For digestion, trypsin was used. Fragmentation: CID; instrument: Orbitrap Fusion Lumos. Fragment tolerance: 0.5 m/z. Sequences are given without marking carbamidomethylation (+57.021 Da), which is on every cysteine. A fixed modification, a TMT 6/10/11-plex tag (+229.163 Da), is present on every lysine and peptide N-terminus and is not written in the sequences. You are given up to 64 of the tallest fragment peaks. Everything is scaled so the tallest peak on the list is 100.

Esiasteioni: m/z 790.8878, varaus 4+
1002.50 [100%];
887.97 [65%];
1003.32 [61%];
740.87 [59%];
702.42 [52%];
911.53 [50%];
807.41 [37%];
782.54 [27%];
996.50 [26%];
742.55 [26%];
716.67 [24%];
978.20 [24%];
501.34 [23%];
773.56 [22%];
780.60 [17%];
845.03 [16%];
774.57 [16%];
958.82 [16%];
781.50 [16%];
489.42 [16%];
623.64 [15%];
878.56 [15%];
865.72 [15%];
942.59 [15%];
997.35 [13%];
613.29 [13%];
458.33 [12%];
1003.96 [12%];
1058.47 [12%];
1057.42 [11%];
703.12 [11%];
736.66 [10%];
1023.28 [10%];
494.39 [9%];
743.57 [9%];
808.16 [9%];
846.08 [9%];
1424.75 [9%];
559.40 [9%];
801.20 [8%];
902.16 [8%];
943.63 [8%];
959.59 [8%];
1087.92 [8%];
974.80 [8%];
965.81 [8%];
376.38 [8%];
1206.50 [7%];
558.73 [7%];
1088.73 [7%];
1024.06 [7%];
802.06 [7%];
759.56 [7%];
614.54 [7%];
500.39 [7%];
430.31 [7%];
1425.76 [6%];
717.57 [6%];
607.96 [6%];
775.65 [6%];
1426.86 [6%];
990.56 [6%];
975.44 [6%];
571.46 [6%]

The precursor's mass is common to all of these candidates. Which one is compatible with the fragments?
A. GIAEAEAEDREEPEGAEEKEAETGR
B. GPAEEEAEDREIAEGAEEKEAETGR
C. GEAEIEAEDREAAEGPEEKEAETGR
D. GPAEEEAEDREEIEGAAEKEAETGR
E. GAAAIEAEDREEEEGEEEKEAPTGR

The answer is GAAAIEAEDREEEEGEEEKEAPTGR, option E.

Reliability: almost certain
Marked peaks:
702.42  y16 3+
911.53  b21 3+ or y22 3+
807.41  y19 3+
996.50  b24 3+
742.55  b6
716.67  y11 2+
501.34  y5
958.82  b16 2+ or y24 3+
623.64  y9 2+
865.72  b14 2+
942.59  b8
613.29  b5 or y6-NH3
1057.42  b9
736.66  b12 2+
1023.28  b17 2+
494.39  y7 2+
743.57  b6 isotope
801.20  b13 2+
943.63  b8 isotope
1087.92  b18 2+
974.80  y15 2+
500.39  b4
430.31  y4